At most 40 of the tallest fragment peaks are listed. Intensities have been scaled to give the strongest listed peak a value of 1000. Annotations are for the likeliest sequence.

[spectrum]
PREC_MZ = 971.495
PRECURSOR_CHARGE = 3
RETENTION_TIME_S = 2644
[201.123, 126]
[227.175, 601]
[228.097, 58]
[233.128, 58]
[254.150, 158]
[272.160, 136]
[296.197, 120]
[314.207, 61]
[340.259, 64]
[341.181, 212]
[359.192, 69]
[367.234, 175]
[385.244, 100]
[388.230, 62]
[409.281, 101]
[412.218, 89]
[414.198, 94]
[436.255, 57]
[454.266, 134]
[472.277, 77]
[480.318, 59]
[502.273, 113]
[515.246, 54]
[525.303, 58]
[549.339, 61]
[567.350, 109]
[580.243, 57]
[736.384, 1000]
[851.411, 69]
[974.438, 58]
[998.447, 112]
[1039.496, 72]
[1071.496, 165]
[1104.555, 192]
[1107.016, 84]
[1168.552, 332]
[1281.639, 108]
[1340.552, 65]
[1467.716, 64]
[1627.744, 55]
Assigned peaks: 254.15 is int(ISA-H2O), 272.16 is int(ISA), 359.19 is int(ISAS), 388.23 is y3+, 414.20 is int(PSTQ), 502.27 is y4+, 515.25 is int(PSTQT), 736.38 is y6+, 851.41 is y7+, 998.45 is y8+, 1039.50 is y18-CH4SO++, 1071.50 is y18++, 1104.56 is y10-CH4SO+, 1168.55 is y10+, 1281.64 is y11+, 1467.72 is y12+, 1627.74 is y13+
Assignment: IVISASISPSTQTC[Carbamidomethyl]WIGIM[Oxidation]DPHNNVR (0.90)
PTMs: carbamidomethylation on C14 and oxidation on M19
Elemental formula: C125H202N36O40S2
Calculated monoisotopic mass: 2911.4320 Da
Neutral mass: 2911.463 Da
Order not fixed by the main ion series: I1-S8, P9-T13, G17-I18, P21-H22, N24-R26

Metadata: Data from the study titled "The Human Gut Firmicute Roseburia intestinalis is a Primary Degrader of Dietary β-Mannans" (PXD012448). Species: Roseburia intestinalis L1-82. Experimental condition: strain: L1-82; genome: PRJNA30005; medium: YCFA with 0.5% glucose; time: mid-exponential phase. Cleaved with trypsin. Run on Q Exactive, fragmented with HCD.